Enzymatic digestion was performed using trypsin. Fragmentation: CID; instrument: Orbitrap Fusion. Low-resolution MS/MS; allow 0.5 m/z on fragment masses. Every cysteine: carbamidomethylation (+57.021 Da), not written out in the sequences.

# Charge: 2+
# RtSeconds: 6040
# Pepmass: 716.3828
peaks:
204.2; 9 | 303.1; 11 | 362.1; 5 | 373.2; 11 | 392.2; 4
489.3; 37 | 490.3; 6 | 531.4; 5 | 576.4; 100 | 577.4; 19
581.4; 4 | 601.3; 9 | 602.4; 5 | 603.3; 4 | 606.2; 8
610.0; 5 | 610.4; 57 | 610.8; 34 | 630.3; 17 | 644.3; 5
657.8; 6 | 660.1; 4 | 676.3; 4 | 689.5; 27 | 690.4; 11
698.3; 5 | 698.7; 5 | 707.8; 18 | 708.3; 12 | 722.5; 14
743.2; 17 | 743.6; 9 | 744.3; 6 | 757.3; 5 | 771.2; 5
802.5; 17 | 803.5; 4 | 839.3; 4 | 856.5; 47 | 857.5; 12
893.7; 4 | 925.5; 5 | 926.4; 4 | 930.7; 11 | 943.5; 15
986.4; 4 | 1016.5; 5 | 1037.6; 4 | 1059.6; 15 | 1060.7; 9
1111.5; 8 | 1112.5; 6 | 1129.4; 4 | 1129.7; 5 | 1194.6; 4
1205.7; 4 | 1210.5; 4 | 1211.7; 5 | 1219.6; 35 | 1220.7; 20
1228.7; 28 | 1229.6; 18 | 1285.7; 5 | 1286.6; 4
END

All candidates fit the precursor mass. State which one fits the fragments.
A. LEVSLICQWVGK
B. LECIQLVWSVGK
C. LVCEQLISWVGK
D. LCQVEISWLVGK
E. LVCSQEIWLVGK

C.

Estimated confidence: 99%
Labelled peaks:
* 204.2 = y2+
* 303.1 = y3+
* 489.3 = y4+
* 576.4 = y5+
* 689.5 = y6+
* 802.5 = y7+
* 930.7 = y8+
* 1059.6 = y9+
* 1219.6 = y10+
* 610.4 = y10++
* 373.2 = b3+
* 630.3 = b5+
* 743.2 = b6+
* 856.5 = b7+
* 943.5 = b8+
* 1129.7 = b9+
* 1228.7 = b10+
* 1285.7 = b11+
* 601.3 = y10-H2O++
* 925.5 = b8-H2O+
* 1111.5 = b9-H2O+
* 1211.7 = b10-NH3+
* 490.3 = y4+ isotope
* 577.4 = y5+ isotope
* 690.4 = y6+ isotope
* 803.5 = y7+ isotope
* 857.5 = b7+ isotope
* 1060.7 = y9+ isotope
* 1220.7 = y10+ isotope
* 1229.6 = b10+ isotope
* 1286.6 = b11+ isotope